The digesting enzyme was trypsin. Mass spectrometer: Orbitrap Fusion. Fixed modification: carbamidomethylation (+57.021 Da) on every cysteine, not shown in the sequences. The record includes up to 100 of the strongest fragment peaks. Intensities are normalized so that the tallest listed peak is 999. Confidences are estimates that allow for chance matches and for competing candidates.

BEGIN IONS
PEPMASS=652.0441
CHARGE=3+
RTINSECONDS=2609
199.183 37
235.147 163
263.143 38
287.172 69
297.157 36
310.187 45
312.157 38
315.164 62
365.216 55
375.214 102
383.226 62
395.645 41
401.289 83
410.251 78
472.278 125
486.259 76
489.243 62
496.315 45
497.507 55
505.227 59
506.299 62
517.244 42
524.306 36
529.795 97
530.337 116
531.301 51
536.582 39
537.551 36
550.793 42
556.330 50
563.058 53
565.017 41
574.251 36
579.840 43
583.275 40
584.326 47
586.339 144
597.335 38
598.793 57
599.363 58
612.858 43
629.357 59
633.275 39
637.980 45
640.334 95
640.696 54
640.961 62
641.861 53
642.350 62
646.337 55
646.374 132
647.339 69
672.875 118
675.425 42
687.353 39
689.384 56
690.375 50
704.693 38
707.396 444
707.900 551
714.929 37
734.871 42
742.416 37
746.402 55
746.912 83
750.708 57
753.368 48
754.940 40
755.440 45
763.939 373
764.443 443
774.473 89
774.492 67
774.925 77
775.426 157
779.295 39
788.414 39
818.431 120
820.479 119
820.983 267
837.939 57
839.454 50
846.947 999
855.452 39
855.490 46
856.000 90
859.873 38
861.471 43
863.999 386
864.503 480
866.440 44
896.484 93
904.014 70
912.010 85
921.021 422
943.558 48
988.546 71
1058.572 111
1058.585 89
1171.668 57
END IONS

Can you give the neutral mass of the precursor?
It is 1953.110 Da, since (m/z − 1.00728) × 3 gives that value.

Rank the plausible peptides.
1) INSLLIEIDGIDKEILR 0.99

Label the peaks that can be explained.
401.289 -> y3, 530.337 -> y4, 943.558 -> y8, 472.278 -> y8^2+, 1058.585 -> y9, 529.795 -> y9^2+, 1171.668 -> y10, 586.339 -> y10^2+, 707.396 -> y12^2+, 763.939 -> y13^2+, 820.479 -> y14^2+, 863.999 -> y15^2+, 921.021 -> y16^2+, 315.164 -> b3, 755.440 -> y6-18, 641.861 -> y11-18^2+, 642.350 -> y11-17^2+, 754.940 -> y13-18^2+, 855.490 -> y15-17^2+, 912.010 -> y16-18^2+, 297.157 -> b3-18, 524.306 -> b5-17, 287.172 -> a3, 646.374 -> precursor-17^3+, 707.900 -> y12^2+ M+1, 764.443 -> y13^2+ M+1, 864.503 -> y15^2+ M+1

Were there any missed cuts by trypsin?
Uncut after K13; total 1.

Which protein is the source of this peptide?
AsnC family transcriptional regulator (NU08_1567, A0A444W083, Flavobacterium anhuiense), residues 3 to 19 (shared; other genes: 1).

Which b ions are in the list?
b3.

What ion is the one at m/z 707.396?
The peak at m/z 707.396 comes from y12^2+, that is, the last 12 residues (IEIDGIDKEILR), charge 2+.